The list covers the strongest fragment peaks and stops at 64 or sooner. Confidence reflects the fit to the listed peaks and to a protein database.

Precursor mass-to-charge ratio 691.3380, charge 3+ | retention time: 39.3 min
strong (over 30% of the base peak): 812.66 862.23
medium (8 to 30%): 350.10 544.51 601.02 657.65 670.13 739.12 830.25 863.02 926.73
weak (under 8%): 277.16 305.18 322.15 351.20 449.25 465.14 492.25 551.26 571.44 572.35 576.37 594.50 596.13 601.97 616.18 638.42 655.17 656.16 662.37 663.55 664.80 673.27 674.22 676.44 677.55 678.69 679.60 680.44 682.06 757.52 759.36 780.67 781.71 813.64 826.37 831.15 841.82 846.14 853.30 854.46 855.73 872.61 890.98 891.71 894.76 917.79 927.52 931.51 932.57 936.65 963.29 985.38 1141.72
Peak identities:
mz,ion
322.15,a2
350.10,b2
351.20,b2 13C
449.25,b3
492.25,y4
544.51,y9++
571.44,b8++
596.13,b4
601.02,y10++
657.65,y11++
739.12,y12++
812.66,y13++
854.46,b6-H2O
855.73,b13++
862.23,y14++
926.73,y15++
931.51,y8
932.57,y8 13C
985.38,b7
Call: [Carbamidomethyl]-YEVM[Oxidation]YIIRPNIDEESK (favoured, 70%); alternatively YE[Carbamidomethyl]VM[Oxidation]YIIRPNIDEESK (outside chance, 15%); alternatively anything else (outside chance, 15%)
Source protein: Small ribosomal subunit protein bS6 (rpsF, P21468)
Taxon: Bacillus subtilis

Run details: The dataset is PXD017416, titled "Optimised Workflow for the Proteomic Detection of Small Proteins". The sample was taken from Bacillus subtilis subsp. subtilis str. 168. Conditions of this sample: strain: 168 trp+; material: cells (intracellular proteins); extract: Lys-C digest; method: LTQ Orbitrap Elite, CID. For these spectra the fragmentation method was CID. The fragment scans are low resolution (about ±0.5 m/z).